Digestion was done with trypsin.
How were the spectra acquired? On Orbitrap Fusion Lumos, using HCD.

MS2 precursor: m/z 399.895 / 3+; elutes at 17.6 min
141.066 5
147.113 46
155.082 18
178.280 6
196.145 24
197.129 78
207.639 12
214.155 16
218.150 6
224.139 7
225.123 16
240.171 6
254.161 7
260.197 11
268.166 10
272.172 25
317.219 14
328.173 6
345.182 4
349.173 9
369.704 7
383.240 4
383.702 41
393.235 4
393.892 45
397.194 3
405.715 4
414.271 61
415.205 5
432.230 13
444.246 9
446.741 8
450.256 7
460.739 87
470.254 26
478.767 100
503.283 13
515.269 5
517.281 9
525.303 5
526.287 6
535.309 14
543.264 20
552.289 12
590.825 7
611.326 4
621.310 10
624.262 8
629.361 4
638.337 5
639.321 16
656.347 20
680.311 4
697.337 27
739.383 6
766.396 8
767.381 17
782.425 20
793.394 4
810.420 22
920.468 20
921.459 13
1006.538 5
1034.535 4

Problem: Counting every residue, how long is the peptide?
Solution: 11 amino acid residues.

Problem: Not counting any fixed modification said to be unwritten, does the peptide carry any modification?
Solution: None to report.

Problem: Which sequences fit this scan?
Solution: QLGNRSQPGIK (very high, 99%)

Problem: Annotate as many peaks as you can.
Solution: 147.113 = y1, 260.197 = y2, 317.219 = y3, 414.271 = y4, 207.639 = y4^2, 629.361 = y6, 393.235 = y7^2, 450.256 = y8^2, 478.767 = y9^2, 535.309 = y10^2, 656.347 = b6, 526.287 = b10^2, 525.303 = y5-NH3, 470.254 = y9-NH3^2, 224.139 = b2-H2O, 225.123 = b2-NH3, 552.289 = b5-NH3, 638.337 = b6-H2O, 639.321 = b6-NH3, 766.396 = b7-H2O, 767.381 = b7-NH3, 383.702 = b7-H2O^2, 432.230 = b8-H2O^2, 920.468 = b9-H2O, 921.459 = b9-NH3, 460.739 = b9-H2O^2, 1034.535 = b10-NH3, 517.281 = b10-H2O^2, 214.155 = a2, 393.892 = prec-H2O^3, 155.082 = internal PG, 268.166 = internal PGI, 328.173 = internal GNR, 415.205 = internal GNRS

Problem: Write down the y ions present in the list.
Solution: y1, y2, y3, y4, y6, y7, y8, y9 and y10.

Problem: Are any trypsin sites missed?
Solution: Cleavage was missed after R5, for a total of 1.